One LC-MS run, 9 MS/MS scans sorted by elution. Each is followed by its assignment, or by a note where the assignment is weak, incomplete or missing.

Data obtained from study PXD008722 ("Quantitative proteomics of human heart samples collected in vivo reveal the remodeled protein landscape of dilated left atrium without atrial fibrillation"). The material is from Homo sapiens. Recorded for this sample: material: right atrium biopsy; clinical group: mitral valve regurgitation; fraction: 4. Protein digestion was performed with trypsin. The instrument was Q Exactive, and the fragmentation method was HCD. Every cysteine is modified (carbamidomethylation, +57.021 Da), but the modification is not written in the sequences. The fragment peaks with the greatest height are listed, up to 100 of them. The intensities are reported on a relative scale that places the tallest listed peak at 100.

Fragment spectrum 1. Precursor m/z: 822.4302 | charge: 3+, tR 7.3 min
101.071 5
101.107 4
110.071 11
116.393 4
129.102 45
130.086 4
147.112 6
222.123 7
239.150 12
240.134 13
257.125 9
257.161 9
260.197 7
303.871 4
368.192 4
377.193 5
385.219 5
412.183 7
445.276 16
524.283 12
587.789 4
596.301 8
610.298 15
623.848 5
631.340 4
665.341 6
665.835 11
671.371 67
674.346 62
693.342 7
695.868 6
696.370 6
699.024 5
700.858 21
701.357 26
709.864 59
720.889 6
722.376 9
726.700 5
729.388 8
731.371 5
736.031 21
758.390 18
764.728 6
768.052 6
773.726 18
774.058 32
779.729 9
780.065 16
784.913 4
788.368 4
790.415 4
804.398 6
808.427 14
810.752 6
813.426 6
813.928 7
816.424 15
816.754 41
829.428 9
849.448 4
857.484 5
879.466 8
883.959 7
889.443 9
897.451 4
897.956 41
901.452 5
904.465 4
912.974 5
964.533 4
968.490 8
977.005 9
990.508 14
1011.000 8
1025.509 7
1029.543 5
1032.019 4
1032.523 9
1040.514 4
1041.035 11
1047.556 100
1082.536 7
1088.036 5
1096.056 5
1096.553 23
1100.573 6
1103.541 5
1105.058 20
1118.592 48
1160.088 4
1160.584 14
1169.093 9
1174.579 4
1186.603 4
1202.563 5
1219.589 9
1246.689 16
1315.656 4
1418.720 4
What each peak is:
y(1) +K 147.112
y(2) +L 260.197
y(4) +GQ 445.276
y(6) +PE 671.371
y(7) +H 808.427
y(8) +A 879.466
y(10) +PA 1047.556
y(10)²⁺ 524.283
y(11) +A 1118.592
y(12) +K 1246.689
y(12)²⁺ 623.848
y(14)²⁺ +GH 720.889
y(15)²⁺ +Q 784.913
y(17)²⁺ +QQ 912.974
y(18)²⁺ +Q 977.005
y(19)²⁺ +Q 1041.035
y(20)²⁺ +Q 1105.058
y(21)²⁺ +Q 1169.093
y(21)³⁺ 779.729
b(2) +KQ 257.161
b(3) +Q 385.219
b(7) 897.451
b(8) +Q 1025.509
b(9) +G 1082.536
b(10) +H 1219.589
b(10)²⁺ 610.298
b(11)²⁺ +K 674.346
b(12) +A 1418.720
b(12)²⁺ 709.864
b(13)²⁺ +P 758.390
b(15)²⁺ +AA 829.428
b(16)²⁺ +H 897.956
b(18)²⁺ +PE 1011.000
b(20)²⁺ +GQ 1103.541
b(21)²⁺ +L 1160.088
y(1)-H2O 129.102
y(1)-NH3 130.086
y(7)-H2O 790.415
y(10)-H2O 1029.543
y(11)-H2O 1100.573
y(17)-NH3²⁺ 904.465
y(18)-NH3²⁺ 968.490
y(19)-H2O²⁺ 1032.019
y(19)-NH3²⁺ 1032.523
y(20)-H2O²⁺ 1096.056
y(20)-NH3²⁺ 1096.553
y(21)-NH3²⁺ 1160.584
b(2)-H2O 239.150
b(2)-NH3 240.134
b(3)-NH3 368.192
b(10)-NH3 1202.563
b(11)-H2O²⁺ 665.341
b(11)-NH3²⁺ 665.835
b(12)-H2O²⁺ 700.858
b(12)-NH3²⁺ 701.357
b(16)-NH3²⁺ 889.443
a(1) 101.107
p-H2O³⁺ 816.424
p-NH3³⁺ 816.754
internal QQ 257.125
internal PAAH 377.193
internal PEGQ 412.183
imm(Q) 101.071
imm(H) 110.071
y(21)³⁺ M+1 780.065
Top candidate: KQQQQQQQGHKAPAAHPEGQLK
Est. probability: 0.99

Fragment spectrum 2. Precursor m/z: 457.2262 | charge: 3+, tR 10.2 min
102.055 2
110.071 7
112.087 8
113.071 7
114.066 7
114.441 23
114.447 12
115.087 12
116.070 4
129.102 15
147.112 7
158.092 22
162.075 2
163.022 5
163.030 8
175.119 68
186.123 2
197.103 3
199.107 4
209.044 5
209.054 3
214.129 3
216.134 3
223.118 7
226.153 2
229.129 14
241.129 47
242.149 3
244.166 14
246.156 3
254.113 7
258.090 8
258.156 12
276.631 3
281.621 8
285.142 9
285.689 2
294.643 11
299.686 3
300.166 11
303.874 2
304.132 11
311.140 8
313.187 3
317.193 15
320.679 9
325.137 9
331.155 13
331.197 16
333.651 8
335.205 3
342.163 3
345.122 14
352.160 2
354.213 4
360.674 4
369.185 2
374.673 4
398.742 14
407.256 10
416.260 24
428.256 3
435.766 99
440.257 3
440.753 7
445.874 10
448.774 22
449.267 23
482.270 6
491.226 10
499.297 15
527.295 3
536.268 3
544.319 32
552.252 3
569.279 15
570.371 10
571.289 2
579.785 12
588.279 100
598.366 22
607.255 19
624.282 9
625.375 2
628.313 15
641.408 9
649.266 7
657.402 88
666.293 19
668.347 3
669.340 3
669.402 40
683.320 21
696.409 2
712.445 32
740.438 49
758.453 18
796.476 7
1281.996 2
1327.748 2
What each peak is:
y(1) +K 147.112
y(2) +P 244.166
y(3) +S 331.197
y(4) +C 491.226
y(5) +P 588.279
y(5)²⁺ 294.643
y(9)²⁺ 536.268
y(10)²⁺ +S 579.785
y(11)²⁺ +P 628.313
b(5) 569.279
b(5)²⁺ 285.142
b(6) +N 683.320
b(6)²⁺ 342.163
y(1)-H2O 129.102
y(2)-H2O 226.153
y(3)-H2O 313.187
y(6)-H2O 669.340
b(5)-NH3 552.252
b(5)-NH3²⁺ 276.631
b(6)-NH3 666.293
b(6)-NH3²⁺ 333.651
internal PCS 345.122
internal PSRNNV 668.347
imm(R-NH3) 112.087
Top candidate: NPSRNNVPCSPK
Est. probability: 0.99
Likely interfering peptide: TRLQVAAR/2 at m/z 457.78, with y(1) 175.119, y(2) 246.156, b(2) 258.156, y(3) 317.193, y(4) 416.260, b(4) 499.297, y(5) 544.319, b(5) 598.366, y(6) 657.402, b(6) 669.402, b(7) 740.438

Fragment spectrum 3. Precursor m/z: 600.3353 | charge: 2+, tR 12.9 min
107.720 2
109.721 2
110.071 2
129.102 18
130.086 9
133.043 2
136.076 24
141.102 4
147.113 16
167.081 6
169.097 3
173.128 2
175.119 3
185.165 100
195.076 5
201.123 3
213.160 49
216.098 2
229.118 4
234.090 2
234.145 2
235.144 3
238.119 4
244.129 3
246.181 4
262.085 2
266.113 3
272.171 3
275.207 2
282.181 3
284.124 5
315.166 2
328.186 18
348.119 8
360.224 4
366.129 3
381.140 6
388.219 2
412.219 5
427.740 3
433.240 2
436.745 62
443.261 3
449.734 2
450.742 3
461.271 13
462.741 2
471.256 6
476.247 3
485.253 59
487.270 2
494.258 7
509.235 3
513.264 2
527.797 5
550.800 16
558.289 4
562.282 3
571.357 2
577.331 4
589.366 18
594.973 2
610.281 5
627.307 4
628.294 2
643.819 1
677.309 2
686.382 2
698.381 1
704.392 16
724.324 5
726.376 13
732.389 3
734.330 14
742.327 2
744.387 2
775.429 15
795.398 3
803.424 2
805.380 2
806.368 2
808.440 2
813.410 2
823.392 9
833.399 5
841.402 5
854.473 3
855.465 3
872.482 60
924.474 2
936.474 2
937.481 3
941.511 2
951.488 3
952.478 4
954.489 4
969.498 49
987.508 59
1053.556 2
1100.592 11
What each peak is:
y(1) +K 147.113
y(2) +V 246.181
y(7) 744.387
y(8) +K 872.482
y(8)²⁺ 436.745
y(9) +D 987.508
y(9)²⁺ 494.258
y(10) +L 1100.592
y(10)²⁺ 550.800
b(2) +VL 213.160
b(3) +D 328.186
b(9) 954.489
b(10) +V 1053.556
y(1)-H2O 129.102
y(1)-NH3 130.086
y(7)-H2O 726.376
y(8)-H2O 854.473
y(8)-H2O²⁺ 427.740
y(9)-H2O 969.498
y(9)-H2O²⁺ 485.253
b(9)-H2O 936.474
a(2) 185.165
internal LD-CO 201.123
internal LD 229.118
internal DK 244.129
Top candidate: VLDKGPQTDVK
Est. probability: 0.45
Competing matches: something unlisted (0.55)

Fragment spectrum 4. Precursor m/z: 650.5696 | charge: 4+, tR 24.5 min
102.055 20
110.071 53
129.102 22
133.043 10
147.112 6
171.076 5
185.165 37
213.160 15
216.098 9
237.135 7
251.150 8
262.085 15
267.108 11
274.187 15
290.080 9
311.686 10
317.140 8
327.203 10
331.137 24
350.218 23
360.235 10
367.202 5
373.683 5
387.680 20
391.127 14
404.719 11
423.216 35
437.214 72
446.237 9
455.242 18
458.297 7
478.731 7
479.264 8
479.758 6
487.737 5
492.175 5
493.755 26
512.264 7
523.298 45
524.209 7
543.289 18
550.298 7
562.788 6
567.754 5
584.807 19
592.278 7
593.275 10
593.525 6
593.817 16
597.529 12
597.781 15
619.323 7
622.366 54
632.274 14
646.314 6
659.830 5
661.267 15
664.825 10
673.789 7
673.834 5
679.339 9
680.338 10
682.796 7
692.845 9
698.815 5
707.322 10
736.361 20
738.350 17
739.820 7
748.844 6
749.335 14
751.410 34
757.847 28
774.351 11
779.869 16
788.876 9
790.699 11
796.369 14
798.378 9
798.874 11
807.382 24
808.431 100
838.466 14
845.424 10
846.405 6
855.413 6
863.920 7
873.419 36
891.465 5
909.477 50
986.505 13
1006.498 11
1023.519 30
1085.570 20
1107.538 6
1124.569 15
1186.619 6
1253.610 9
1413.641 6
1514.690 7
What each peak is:
y(1) +K 147.112
y(3) +RG 360.235
y(4) +Y 523.298
y(5) +V 622.366
y(5)²⁺ 311.686
y(6) +E 751.410
y(7) +G 808.431
y(7)²⁺ 404.719
y(8) +T 909.477
y(8)²⁺ 455.242
y(9) +N 1023.519
y(9)²⁺ 512.264
y(10) +T 1124.569
y(10)²⁺ 562.788
y(11) +E 1253.610
y(12) +C 1413.641
y(12)²⁺ 707.322
y(13) +T 1514.690
y(13)²⁺ 757.847
y(14)²⁺ +V 807.382
y(15)²⁺ +I 863.920
y(21)³⁺ 796.369
y(21)⁴⁺ 597.529
b(2) +VL 213.160
b(3) +H 350.218
b(4) +E 479.264
b(5) +A 550.298
b(6) +E 679.339
b(7) +G 736.361
b(8) +H 873.419
b(8)²⁺ 437.214
b(9) +I 986.505
b(9)²⁺ 493.755
b(10) +V 1085.570
b(10)²⁺ 543.289
b(11) +T 1186.619
b(11)²⁺ 593.817
b(12)²⁺ +C 673.834
b(13)²⁺ +E 738.350
b(14)²⁺ +T 788.876
y(1)-H2O 129.102
y(6)-H2O²⁺ 367.202
y(8)-H2O 891.465
y(8)-H2O²⁺ 446.237
y(9)-NH3 1006.498
y(10)-NH3 1107.538
y(12)-NH3²⁺ 698.815
y(13)-H2O²⁺ 748.844
y(13)-NH3²⁺ 749.335
y(14)-H2O²⁺ 798.378
y(14)-NH3²⁺ 798.874
b(8)-H2O 855.413
b(11)-H2O²⁺ 584.807
b(12)-H2O²⁺ 664.825
b(14)-H2O²⁺ 779.869
a(2) 185.165
a(8) 845.424
p-NH3⁴⁺ 646.314
internal TN 216.098
internal LH 251.150
internal TC 262.085
internal HE 267.108
internal CE 290.080
internal TCE 391.127
internal TCET 492.175
imm(E) 102.055
imm(H) 110.071
imm(C(cam)) 133.043
y(21)⁴⁺ M+1 597.781
Top candidate: VLHEAEGHIVTCETNTGEVYRGK
Est. probability: 0.99

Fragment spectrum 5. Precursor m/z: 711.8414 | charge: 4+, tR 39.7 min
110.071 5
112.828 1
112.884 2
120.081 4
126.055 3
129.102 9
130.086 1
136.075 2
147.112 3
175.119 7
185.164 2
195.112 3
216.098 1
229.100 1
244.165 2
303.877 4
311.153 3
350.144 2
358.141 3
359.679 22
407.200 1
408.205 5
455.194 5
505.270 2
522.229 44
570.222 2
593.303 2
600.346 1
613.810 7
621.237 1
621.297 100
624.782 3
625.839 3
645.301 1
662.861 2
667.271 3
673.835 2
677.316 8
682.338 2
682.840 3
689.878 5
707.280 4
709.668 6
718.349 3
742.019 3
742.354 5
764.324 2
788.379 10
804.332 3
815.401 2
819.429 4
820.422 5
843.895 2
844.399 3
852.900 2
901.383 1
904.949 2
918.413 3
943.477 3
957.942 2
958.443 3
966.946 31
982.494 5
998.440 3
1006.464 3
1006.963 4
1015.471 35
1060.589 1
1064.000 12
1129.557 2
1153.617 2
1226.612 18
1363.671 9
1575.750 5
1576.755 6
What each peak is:
y(1) +R 175.119
y(4) +SKD 505.270
y(7) +SNI 819.429
y(8) +Y 982.494
y(9) +F 1129.557
y(10) +P 1226.612
y(10)²⁺ 613.810
y(11) +H 1363.671
y(11)²⁺ 682.338
y(13) +PD 1575.750
y(13)²⁺ 788.379
y(14)²⁺ +E 852.900
y(15)²⁺ +M 918.413
y(16)²⁺ +P 966.946
y(17)²⁺ +P 1015.471
y(17)³⁺ 677.316
y(18)²⁺ +P 1064.000
y(18)³⁺ 709.668
y(19)³⁺ +P 742.019
b(3) +RSY 407.200
b(4) +D 522.229
b(5) +V 621.297
b(5)²⁺ 311.153
b(6) +P 718.349
b(6)²⁺ 359.679
b(7) +P 815.401
b(7)²⁺ 408.205
y(5)-H2O 600.346
y(14)-H2O²⁺ 843.895
y(16)-H2O²⁺ 957.942
y(17)-H2O²⁺ 1006.464
y(17)-NH3²⁺ 1006.963
a(5) 593.303
internal PP 195.112
internal PM 229.100
internal PDH 350.144
internal PME 358.141
internal PPME 455.194
internal PMEPD 570.222
internal PPMEPD 667.271
internal PMEPDH 707.280
imm(H) 110.071
imm(F) 120.081
imm(Y) 136.075
y(11)²⁺ M+1 682.840
y(19)³⁺ M+1 742.354
y(14)-H2O²⁺ M+1 844.399
y(16)-H2O²⁺ M+1 958.443
y(13) M+1 1576.755
Top candidate: RSYDVPPPPMEPDHPFYSNISKDR
Est. probability: 0.99

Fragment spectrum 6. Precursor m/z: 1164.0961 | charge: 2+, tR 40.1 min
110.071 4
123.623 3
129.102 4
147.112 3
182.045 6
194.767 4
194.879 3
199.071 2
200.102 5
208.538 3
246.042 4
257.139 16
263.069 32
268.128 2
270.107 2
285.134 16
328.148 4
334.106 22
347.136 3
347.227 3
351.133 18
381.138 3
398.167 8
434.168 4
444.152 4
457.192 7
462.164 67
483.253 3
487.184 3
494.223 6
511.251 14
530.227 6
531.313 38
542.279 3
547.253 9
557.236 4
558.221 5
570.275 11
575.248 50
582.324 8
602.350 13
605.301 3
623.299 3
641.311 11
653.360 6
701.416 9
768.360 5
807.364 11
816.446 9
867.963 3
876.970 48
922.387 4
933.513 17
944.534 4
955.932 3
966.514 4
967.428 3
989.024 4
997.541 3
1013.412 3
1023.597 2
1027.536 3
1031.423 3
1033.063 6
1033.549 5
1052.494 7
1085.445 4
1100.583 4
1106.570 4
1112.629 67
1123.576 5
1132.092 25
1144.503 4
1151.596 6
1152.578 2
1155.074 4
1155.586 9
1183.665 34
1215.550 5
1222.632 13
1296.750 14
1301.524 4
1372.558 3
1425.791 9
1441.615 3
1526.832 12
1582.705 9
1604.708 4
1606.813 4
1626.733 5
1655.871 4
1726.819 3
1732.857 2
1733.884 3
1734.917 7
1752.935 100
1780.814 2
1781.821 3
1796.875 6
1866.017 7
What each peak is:
y(1) +K 147.112
y(3) +TV 347.227
y(5) +PS 531.313
y(6) +A 602.350
y(7) +V 701.416
y(8) +D 816.446
y(9) +K 944.534
y(11) +PA 1112.629
y(12) +A 1183.665
y(13) +I 1296.750
y(14) +E 1425.791
y(15) +T 1526.832
y(16) +E 1655.871
y(17) +P 1752.935
y(17)²⁺ 876.970
y(18) +L 1866.017
y(18)²⁺ 933.513
y(19)²⁺ +Q 997.541
y(20)²⁺ +A 1033.063
y(21)²⁺ +M[+15.9949] 1106.570
b(2) +DM[+15.9949] 263.069
b(3) +A 334.106
b(4) +Q 462.164
b(5) +L 575.248
b(9) 1031.423
b(11) +IA 1215.550
b(17) 1796.875
y(1)-H2O 129.102
y(17)-H2O 1734.917
y(17)-H2O²⁺ 867.963
y(19)-NH3²⁺ 989.024
b(2)-CH4SO 199.071
b(3)-CH4SO 270.107
b(4)-CH4SO 398.167
b(4)-H2O 444.152
b(5)-CH4SO 511.251
b(5)-H2O 557.236
b(5)-NH3 558.221
b(9)-CH4SO 967.428
b(9)-H2O 1013.412
a(4) 434.168
a(5) 547.253
p-CH4SO²⁺ 1132.092
p-NH3²⁺ 1155.586
internal AQ 200.102
internal PET 328.148
internal M[+15.9949]AQ 347.136
internal PETE 457.192
internal PETEI 570.275
internal PAKDVA 582.324
internal PETEIA 641.311
Top candidate: DM[+15.9949]AQLPETEIAPAKDVAPSTVK
Est. probability: 0.99

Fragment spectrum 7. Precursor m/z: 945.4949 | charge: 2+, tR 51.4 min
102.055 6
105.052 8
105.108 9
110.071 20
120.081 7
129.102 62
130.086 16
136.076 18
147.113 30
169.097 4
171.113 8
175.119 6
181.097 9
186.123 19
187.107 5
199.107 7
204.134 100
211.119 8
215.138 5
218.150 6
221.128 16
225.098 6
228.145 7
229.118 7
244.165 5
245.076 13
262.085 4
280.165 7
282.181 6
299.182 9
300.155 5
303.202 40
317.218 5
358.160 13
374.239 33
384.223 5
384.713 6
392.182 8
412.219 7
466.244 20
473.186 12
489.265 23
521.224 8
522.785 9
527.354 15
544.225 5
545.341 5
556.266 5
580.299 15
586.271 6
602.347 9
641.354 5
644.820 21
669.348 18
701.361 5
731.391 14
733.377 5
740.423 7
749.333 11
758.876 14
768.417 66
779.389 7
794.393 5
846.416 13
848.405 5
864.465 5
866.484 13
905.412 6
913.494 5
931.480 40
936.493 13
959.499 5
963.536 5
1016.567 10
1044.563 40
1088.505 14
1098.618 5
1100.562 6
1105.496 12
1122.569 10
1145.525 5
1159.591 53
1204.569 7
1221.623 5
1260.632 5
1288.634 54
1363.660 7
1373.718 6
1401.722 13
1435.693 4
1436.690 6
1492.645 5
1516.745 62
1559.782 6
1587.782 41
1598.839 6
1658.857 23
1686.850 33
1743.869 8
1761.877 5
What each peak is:
y(1) +K 147.113
y(2) +G 204.134
y(3) +V 303.202
y(4) +A 374.239
y(5) +D 489.265
y(6) +I 602.347
y(7) +E 731.391
y(8) +D 846.416
y(9) +I 959.499
y(10) +Y 1122.569
y(11) +V 1221.623
b(2) +AR 228.145
b(3) +A 299.182
b(5) +PC 556.266
b(6) +I 669.348
b(7) +V 768.417
b(8) +Y 931.480
b(8)²⁺ 466.244
b(9) +I 1044.563
b(9)²⁺ 522.785
b(10) +D 1159.591
b(10)²⁺ 580.299
b(11) +E 1288.634
b(11)²⁺ 644.820
b(12) +I 1401.722
b(12)²⁺ 701.361
b(13) +D 1516.745
b(13)²⁺ 758.876
b(14) +A 1587.782
b(14)²⁺ 794.393
b(15) +V 1686.850
b(16) +G 1743.869
y(1)-H2O 129.102
y(1)-NH3 130.086
y(2)-H2O 186.123
y(2)-NH3 187.107
b(2)-NH3 211.119
a(6) 641.354
a(7) 740.423
a(9) 1016.567
a(11) 1260.632
a(12) 1373.718
a(14) 1559.782
a(15) 1658.857
p-H2O²⁺ 936.493
internal AP 169.097
internal AV 171.113
internal ID 229.118
internal DE 245.076
internal IDA 300.155
internal IDE 358.160
internal YID 392.182
internal DEID 473.186
internal YIDE 521.224
imm(E) 102.055
imm(Y) 136.076
Top candidate: ARAPCIVYIDEIDAVGK
Est. probability: 0.99

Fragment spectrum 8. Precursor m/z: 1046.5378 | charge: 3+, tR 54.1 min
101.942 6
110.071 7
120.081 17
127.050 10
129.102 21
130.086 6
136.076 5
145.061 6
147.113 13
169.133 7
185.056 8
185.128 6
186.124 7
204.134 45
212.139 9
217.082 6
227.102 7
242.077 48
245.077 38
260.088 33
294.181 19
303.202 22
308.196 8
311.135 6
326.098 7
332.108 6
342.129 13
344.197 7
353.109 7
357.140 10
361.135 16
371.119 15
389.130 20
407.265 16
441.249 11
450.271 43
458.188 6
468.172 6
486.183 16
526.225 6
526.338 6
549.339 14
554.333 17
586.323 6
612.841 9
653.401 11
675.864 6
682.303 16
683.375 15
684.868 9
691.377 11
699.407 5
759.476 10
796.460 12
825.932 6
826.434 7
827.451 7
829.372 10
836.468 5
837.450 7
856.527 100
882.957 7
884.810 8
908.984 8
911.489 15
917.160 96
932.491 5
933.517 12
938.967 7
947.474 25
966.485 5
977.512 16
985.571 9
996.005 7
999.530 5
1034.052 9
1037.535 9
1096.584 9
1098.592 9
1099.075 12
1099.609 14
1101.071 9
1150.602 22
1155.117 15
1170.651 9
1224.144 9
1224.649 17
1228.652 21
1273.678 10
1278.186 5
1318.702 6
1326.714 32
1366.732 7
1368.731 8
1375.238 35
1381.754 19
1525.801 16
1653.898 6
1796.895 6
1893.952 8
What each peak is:
y(1) +K 147.113
y(2) +G 204.134
y(3) +V 303.202
y(4) +F 450.271
y(5) +V 549.339
y(7) +PL 759.476
y(8) +P 856.527
y(9) +E 985.571
y(10) +N 1099.609
y(11) +A 1170.651
y(13) +PN 1381.754
y(13)²⁺ 691.377
y(15) +GS 1525.801
y(16) +K 1653.898
y(16)²⁺ 827.451
y(17)²⁺ +Y 908.984
y(18)²⁺ +H 977.512
y(19)²⁺ +I 1034.052
y(21)²⁺ +LE 1155.117
y(22)²⁺ +F 1228.652
y(23)²⁺ +V 1278.186
y(24)²⁺ +P 1326.714
y(25)²⁺ +P 1375.238
b(2) +GS 145.061
b(3) +D 260.088
b(4) +E 389.130
b(5) +P 486.183
b(7) +PV 682.303
b(8) +F 829.372
y(1)-H2O 129.102
y(1)-NH3 130.086
y(2)-H2O 186.124
y(25)-NH3²⁺ 1366.732
b(2)-H2O 127.050
b(3)-H2O 242.077
b(4)-H2O 371.119
b(5)-H2O 468.172
a(4) 361.135
a(5) 458.188
internal DE-CO 217.082
internal EP 227.102
internal DE 245.077
internal PPV 294.181
internal PPL 308.196
internal SDE 332.108
internal DEP 342.129
internal PVF 344.197
internal PPLV 407.265
internal PPVF 441.249
internal PNANE 526.225
internal PPVFL 554.333
internal PVFLE 586.323
internal PPLVFV 653.401
internal PPVFLE 683.375
internal PVFLEI 699.407
imm(H) 110.071
imm(F) 120.081
imm(Y) 136.076
Top candidate: GSDEPPVFLEIHYKGSPNANEPPLVFVGK
Est. probability: 0.99

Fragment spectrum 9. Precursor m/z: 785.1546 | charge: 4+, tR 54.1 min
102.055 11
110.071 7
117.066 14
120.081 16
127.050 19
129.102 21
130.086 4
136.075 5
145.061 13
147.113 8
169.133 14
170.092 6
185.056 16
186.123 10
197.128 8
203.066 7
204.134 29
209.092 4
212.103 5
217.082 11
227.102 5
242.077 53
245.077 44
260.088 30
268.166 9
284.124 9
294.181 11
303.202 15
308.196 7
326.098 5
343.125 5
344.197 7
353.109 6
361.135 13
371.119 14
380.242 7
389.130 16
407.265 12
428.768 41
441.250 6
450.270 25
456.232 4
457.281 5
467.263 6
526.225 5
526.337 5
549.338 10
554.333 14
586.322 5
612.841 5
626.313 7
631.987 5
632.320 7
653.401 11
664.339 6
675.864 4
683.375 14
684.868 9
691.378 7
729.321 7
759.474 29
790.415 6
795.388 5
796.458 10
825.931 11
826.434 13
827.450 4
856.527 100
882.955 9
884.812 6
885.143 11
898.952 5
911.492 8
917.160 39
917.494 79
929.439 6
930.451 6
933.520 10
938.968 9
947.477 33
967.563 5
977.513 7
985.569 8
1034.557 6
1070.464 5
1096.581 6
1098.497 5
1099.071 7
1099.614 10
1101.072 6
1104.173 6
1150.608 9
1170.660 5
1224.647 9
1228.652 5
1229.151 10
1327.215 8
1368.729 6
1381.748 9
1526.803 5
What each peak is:
y(1) +K 147.113
y(2) +G 204.134
y(3) +V 303.202
y(4) +F 450.270
y(5) +V 549.338
y(7) +PL 759.474
y(7)²⁺ 380.242
y(8) +P 856.527
y(8)²⁺ 428.768
y(9) +E 985.569
y(10) +N 1099.614
y(11) +A 1170.660
y(13) +PN 1381.748
y(13)²⁺ 691.378
y(16)²⁺ +KGS 827.450
y(18)²⁺ +HY 977.513
y(22)²⁺ 1228.652
y(24)³⁺ +PV 884.812
y(25)³⁺ +P 917.160
b(2) +GS 145.061
b(3) +D 260.088
b(4) +E 389.130
y(1)-H2O 129.102
y(1)-NH3 130.086
y(2)-H2O 186.123
y(9)-H2O 967.563
b(2)-H2O 127.050
b(3)-H2O 242.077
b(4)-H2O 371.119
a(2) 117.066
a(4) 361.135
internal PV-CO 169.133
internal SD-H2O 185.056
internal PV 197.128
internal SD 203.066
internal EP-H2O 209.092
internal PN 212.103
internal DE-CO 217.082
internal EP 227.102
internal DE 245.077
internal PPV 294.181
internal PPL 308.196
internal PVF 344.197
internal PPLV 407.265
internal PPVF 441.250
internal PVFL 457.281
internal PNANE 526.225
internal PPVFL 554.333
internal PVFLE 586.322
internal PPLVFV 653.401
internal PPVFLE 683.375
imm(E) 102.055
imm(H) 110.071
imm(F) 120.081
imm(Y) 136.075
y(24)³⁺ M+1 885.143
y(25)³⁺ M+1 917.494
y(22)²⁺ M+1 1229.151
Top candidate: GSDEPPVFLEIHYKGSPNANEPPLVFVGK
Est. probability: 0.99